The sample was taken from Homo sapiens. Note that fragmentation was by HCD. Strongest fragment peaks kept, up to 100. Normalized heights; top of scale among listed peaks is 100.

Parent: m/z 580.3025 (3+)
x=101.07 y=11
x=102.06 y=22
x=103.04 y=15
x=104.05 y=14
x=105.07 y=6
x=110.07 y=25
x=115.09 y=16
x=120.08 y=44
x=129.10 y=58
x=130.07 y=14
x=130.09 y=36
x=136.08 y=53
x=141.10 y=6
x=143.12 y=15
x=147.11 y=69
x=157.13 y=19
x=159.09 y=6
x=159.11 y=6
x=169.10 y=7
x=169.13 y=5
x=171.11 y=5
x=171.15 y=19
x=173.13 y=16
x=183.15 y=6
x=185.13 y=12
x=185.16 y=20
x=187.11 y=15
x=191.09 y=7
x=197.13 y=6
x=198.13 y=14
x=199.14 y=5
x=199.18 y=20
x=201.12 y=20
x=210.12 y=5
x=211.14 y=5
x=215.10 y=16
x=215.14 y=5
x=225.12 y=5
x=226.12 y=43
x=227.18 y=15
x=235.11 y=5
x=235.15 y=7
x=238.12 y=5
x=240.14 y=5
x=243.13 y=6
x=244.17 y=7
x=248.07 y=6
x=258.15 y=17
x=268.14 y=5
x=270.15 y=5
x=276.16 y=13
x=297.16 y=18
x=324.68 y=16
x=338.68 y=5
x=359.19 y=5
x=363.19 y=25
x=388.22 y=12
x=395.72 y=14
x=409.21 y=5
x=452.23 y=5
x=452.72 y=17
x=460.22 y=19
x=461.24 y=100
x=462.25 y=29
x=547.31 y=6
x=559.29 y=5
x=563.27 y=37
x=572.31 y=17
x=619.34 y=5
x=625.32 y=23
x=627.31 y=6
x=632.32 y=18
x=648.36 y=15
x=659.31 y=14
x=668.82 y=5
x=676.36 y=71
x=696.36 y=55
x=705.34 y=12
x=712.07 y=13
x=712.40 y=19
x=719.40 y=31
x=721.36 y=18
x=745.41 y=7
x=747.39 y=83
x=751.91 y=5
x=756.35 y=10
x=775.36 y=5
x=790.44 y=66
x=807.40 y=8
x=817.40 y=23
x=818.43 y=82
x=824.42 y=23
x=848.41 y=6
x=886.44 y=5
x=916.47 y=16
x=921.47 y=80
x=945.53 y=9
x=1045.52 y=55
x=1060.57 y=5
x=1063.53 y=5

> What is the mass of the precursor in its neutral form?
1737.886 Da [(m/z − 1.00728) × 3].

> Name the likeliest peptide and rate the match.
RYGWLAAPQAYVSEK (near certain)

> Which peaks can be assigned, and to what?
101.07 (Q immonium); 102.06 (E immonium); 129.10 (y1-H2O); 130.09 (y1-NH3); 136.08 (Y immonium); 141.10 (int. AP-CO); 147.11 (y1); 157.13 (int. LA-CO); 159.09 (W immonium); 159.11 (int. VS-CO); 169.10 (int. AP); 185.13 (int. LA); 187.11 (int. VS); 198.13 (int. PQ-CO); 226.12 (int. PQ); 235.11 (int. AY); 240.14 (int. AAP); 258.15 (y2-H2O); 276.16 (y2); 297.16 (int. APQ); 338.68 (b5++); 363.19 (y3); 452.23 (y8-H2O++); 452.72 (y8-NH3++); 460.22 (int. PQAY); 461.24 (y8++); 462.25 (y4); 559.29 (int. PQAYV); 563.27 (b4); 625.32 (y5); 676.36 (b5); 696.36 (y6); 719.40 (a6); 747.39 (b6); 790.44 (a7); 807.40 (y7-NH3); 818.43 (b7); 824.42 (y7); 921.47 (y8); 1045.52 (y10-H2O)

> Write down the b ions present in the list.
b4, b5, b6 and b7.

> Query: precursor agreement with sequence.
Calculated m/z: 580.3019; error: +1.0 ppm.

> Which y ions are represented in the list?
y1, y2, y3, y4, y5, y6, y7 and y8.

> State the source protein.
1,4-alpha-glucan-branching enzyme (GBE1, Q04446), residues 593 to 607.